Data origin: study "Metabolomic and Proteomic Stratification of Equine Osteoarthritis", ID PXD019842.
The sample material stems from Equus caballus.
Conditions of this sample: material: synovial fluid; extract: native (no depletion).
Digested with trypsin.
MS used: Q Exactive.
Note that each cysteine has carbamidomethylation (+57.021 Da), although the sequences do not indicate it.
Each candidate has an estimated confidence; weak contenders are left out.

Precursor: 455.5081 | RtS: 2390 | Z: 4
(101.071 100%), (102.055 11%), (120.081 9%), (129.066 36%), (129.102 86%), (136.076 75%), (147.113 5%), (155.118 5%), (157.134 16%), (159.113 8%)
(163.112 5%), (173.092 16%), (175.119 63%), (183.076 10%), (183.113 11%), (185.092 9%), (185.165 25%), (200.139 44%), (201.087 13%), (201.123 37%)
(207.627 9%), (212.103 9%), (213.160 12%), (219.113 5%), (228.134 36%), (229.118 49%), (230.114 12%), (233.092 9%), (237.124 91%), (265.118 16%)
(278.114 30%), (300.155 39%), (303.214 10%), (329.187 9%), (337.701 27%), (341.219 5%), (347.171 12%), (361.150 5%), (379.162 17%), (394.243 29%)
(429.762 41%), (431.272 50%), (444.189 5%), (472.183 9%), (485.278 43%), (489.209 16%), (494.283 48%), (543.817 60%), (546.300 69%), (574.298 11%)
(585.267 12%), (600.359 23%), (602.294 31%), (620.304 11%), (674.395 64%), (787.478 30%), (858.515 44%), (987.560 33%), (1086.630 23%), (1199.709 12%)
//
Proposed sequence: GATYNIIVEALKDQKR [secure, 99%]
Calculated monoisotopic mass: 1817.9999 Da
Backbone bonds with an ion: 12 of 15
From protein: Fibronectin (FN1, Q28377)
Residues: 2256-2271
Observed mass: 1818.003 Da
Order not fixed by the main ion series: G1-A2, Y4-I6
Marked peaks:
  101.071 a2
  102.055 imm E
  129.066 b2
  136.076 imm Y
  173.092 internal-AT
  175.119 y1
  183.076 internal-EA-H2O
  185.165 internal-IV-CO
  200.139 internal-NI-CO
  201.087 internal-EA
  201.123 internal-VE-CO
  207.627 y3-NH3^2
  212.103 b3-H2O
  213.160 internal-IV
  228.134 internal-NI
  229.118 internal-VE
  230.114 b3
  237.124 internal-TY-CO
  265.118 internal-TY
  278.114 internal-YN
  300.155 internal-VEA
  303.214 y2
  329.187 y5-NH3^2
  337.701 y5^2
  341.219 internal-NII
  361.150 internal-TYN-H2O
  379.162 internal-TYN
  394.243 y6^2
  429.762 y7^2
  431.272 y3
  485.278 y8-H2O^2
  489.209 b5-H2O
  494.283 y8^2
  543.817 y9^2
  546.300 y4
  600.359 y10^2
  602.294 b6-H2O
  620.304 b6
  674.395 y5
  787.478 y6
  858.515 y7
  987.560 y8
  1086.630 y9
  1199.709 y10